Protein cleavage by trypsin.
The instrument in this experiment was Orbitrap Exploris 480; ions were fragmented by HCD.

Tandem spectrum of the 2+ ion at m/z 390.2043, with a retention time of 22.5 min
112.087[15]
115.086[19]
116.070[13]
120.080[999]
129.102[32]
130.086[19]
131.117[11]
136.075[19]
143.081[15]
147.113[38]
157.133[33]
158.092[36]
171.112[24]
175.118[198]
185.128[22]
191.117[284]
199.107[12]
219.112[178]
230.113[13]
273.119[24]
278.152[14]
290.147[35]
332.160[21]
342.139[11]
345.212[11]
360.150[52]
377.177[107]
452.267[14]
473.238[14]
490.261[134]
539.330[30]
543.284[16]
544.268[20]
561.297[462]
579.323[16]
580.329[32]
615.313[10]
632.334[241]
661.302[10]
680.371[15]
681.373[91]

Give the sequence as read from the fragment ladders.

In neutral form, the 2+ precursor at m/z 390.2043 has a mass of 778.394 Da.

y ladder, read from the C-terminal end, beginning with water plus a proton (19.018):
y1 175.118: +156.100 = R
y3 377.177: +202.059 = a gap, perhaps A + M, or C + V, or D + S
y5 561.297: +184.120 = a gap, perhaps A + L/I
y6 632.334: +71.037 = A
Interval from the last y ion to the full peptide (MH+): 147.07 = F

Reading the b ions from the N-terminus, with a proton (1.007) as the start:
b2 219.112: +218.105 = a gap, perhaps A + F
b3 290.147: +71.035 = A
b5 490.261: +200.114 = a gap, perhaps L/I + S, or T + V
Delta mass, final b ion to full peptide (MH+ minus water): 271.13 = a gap, perhaps D + R

b 290.147 plus y 377.177 differs from the neutral mass plus two protons by 113.08 = L/I
b 490.261 plus y 377.177 differs from the neutral mass plus two protons by 87.03 = S
b 490.261 plus y 175.118 differs from the neutral mass plus two protons by 115.03 = D

matched_peptide = FAALSDR; calculated_mass = 778.397 Da. Telling L from I takes more than these masses.

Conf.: 99%
Interpreted peaks: 112.087 = imm(R-17) | 115.086 = internal AA-28 | 120.080 = imm(F) | 143.081 = internal AA | 157.133 = internal AL-28 | 158.092 = y_1-17 | 175.118 = y_1 | 185.128 = internal AL | 191.117 = a_2 | 219.112 = b_2 | 273.119 = y_2-17 | 290.147 = b_3 | 360.150 = y_3-17 | 377.177 = y_3 | 473.238 = y_4-17 | 490.261 = b_5 | 543.284 = y_5-18 | 544.268 = y_5-17 | 561.297 = y_5 | 615.313 = y_6-17 | 632.334 = y_6